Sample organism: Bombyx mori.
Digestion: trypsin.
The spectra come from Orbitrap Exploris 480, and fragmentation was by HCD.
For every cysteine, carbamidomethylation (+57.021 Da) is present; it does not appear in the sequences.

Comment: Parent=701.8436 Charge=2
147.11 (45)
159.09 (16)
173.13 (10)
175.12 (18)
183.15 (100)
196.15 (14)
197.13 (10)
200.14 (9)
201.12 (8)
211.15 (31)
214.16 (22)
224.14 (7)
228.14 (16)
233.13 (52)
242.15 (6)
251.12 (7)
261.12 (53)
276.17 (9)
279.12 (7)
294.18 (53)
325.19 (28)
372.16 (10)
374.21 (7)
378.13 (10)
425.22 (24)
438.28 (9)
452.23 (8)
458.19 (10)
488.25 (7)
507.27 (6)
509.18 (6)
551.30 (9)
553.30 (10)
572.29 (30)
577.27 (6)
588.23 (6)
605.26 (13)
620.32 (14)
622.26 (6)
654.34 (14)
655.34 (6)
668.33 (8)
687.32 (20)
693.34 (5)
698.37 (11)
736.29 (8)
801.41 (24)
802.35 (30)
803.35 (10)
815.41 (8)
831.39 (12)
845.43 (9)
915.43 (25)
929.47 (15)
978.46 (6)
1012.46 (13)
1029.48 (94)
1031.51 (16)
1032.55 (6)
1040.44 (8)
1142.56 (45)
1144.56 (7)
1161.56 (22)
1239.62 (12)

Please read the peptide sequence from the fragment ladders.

The precursor at m/z 701.8436 with charge 2+ has a neutral mass of 1401.673 Da.

y ions read from the C-terminal end; the starting point is water plus a proton (19.018):
y1 147.11: +128.09 = K
y2 294.18: +147.07 = F
y3 425.22: +131.04 = M
y4 572.29: +147.07 = F
y5 687.32: +115.03 = D
y6 802.35: +115.03 = D
y7 915.43: +113.08 = L/I
y8 1029.48: +114.05 = N
y9 1142.56: +113.08 = L/I
y10 1239.62: +97.06 = P
From the last y ion up to MH+: 163.06 = Y

From the N-terminus, the b series, with one proton (1.007) as its origin:
b2 261.12: +260.11 = maybe L/I + M(+15.99), or P + Y; order not shown
b3 374.21: +113.09 = L/I
b4 488.25: +114.04 = N
b? 831.39: +343.14 = a gap (residues unknown)
b? 978.46: +147.07 = F
Step from the final b ion to the whole peptide (MH+ - H2O): 406.21 = a gap (residues unknown)

The matched sequence, YPINLDDFMFK, has a theoretical mass of 1401.664 Da. Caveat: nothing in these steps tells L from I.

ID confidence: secure, 99%
Marked peaks: y1 = 147.11 | y2 = 294.18 | y3 = 425.22 | y4 = 572.29 | y5 = 687.32 | y6 = 802.35 | y7 = 915.43 | y8 = 1029.48 | y9 = 1142.56 | y10 = 1239.62 | y10²⁺ = 620.32 | b2 = 261.12 | b3 = 374.21 | b4 = 488.25 | b7 = 831.39 | b8 = 978.46 | y2-H2O = 276.17 | a2 = 233.13 | internal PI-CO = 183.15 | internal IN-CO = 200.14 | internal PI = 211.15 | internal IN = 228.14 | internal FM-CO = 251.12 | internal FM = 279.12 | internal PIN = 325.19 | internal DDF = 378.13 | internal NLDD = 458.19 | internal DDFM = 509.18 | internal PINLD = 553.30 | internal PINLDD = 668.33